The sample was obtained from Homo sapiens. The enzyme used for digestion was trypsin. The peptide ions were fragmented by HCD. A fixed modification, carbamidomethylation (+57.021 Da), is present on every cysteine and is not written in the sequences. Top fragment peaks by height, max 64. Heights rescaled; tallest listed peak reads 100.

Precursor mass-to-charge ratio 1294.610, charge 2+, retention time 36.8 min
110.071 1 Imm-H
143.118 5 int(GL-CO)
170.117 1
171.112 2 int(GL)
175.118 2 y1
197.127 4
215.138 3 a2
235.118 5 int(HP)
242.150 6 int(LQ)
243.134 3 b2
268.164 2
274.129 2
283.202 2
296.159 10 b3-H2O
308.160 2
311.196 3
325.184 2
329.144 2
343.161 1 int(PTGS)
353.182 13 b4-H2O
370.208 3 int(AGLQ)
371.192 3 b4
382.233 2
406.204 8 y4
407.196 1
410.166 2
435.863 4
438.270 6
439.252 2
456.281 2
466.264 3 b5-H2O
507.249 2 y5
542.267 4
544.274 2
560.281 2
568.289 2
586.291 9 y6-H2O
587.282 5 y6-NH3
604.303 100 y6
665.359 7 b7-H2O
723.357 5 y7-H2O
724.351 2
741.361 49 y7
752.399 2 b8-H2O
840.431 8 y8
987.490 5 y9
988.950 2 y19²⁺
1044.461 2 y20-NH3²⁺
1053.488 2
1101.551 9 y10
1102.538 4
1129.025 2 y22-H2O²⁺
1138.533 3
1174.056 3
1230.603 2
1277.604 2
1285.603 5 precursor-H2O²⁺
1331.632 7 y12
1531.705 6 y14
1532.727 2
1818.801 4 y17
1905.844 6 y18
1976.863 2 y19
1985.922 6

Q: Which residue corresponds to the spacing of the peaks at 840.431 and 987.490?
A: Taking the difference yields 147.059, in agreement with phenylalanine (F), residue mass 147.068.

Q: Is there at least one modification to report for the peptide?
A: No modification to report.

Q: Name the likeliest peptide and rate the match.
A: ELAGLQASGTEAETENFVHPTGSSR, probability 0.99

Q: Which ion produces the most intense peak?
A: You are looking at y6 at m/z 604.303, which corresponds to the last 6 residues (PTGSSR), charge 1+.

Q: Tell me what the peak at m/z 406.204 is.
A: The ion y4 accounts for m/z 406.204: the last 4 residues (GSSR), charge 1+.

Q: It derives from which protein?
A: Muscarinic acetylcholine receptor M3 (CHRM3, P20309), residues 264 to 288.